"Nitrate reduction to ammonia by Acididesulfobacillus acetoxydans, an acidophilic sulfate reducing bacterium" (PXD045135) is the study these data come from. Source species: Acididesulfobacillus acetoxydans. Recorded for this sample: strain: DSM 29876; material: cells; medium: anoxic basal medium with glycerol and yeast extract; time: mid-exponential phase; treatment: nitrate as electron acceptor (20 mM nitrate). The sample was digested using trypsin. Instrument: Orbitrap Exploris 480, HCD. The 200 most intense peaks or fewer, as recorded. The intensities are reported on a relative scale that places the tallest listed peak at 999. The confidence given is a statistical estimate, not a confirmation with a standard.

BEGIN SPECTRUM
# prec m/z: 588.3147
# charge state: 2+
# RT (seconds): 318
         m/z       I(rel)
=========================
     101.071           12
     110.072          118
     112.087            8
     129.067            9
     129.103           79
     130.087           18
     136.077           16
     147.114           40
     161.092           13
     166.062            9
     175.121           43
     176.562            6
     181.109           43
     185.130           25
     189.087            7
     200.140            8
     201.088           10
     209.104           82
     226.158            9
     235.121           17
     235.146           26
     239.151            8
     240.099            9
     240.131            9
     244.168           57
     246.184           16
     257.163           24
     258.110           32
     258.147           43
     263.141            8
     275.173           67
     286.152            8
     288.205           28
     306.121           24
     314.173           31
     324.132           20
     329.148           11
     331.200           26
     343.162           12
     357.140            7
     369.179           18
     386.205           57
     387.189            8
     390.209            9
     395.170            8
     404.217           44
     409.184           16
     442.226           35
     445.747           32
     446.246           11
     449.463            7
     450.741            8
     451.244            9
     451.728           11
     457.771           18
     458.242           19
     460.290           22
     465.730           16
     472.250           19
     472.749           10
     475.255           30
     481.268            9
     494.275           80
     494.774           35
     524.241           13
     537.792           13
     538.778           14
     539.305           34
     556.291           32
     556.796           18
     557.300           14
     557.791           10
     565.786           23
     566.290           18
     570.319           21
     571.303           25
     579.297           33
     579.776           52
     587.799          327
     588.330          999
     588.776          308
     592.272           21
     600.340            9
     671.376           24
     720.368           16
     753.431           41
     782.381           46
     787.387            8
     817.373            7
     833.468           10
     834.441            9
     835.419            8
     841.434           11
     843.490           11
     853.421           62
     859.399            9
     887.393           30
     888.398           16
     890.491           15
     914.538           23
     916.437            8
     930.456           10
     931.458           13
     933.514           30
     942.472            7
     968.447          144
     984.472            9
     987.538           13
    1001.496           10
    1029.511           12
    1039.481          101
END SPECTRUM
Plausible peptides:
- TSPHHQELVK - almost certain
Monoisotopic mass: 1174.6095 Da
Error: +4.6 ppm
Explained intensity: 16%
Cleavages seen: 7 of 9
Protein: Succinate--CoA ligase [ADP-forming] subunit beta (sucC, A0A8S0WFY4)
Location: 161-170
Interpreted peaks:
- Imm-Q, 101.071
- Imm-H, 110.072
- y(1)-H2O, 129.103
- y(1)-NH3, 130.087
- y(1), 147.114
- a(2), 161.092
- b(2), 189.087
- y(2), 246.184
- a(3), 258.147
- int(HQE), 395.170
- b(7) 2+, 409.184
- y(7) 2+, 445.747
- y(7) 2+ isotope, 446.246
- b(8) 2+, 465.730
- y(8) 2+, 494.275
- y(8) 2+ isotope, 494.774
- y(9) 2+, 537.792
- precursor-H2O 2+, 579.297
- y(6), 753.431
- b(7), 817.373
- y(7), 890.491
- b(8), 930.456
- y(8), 987.538
- b(9), 1029.511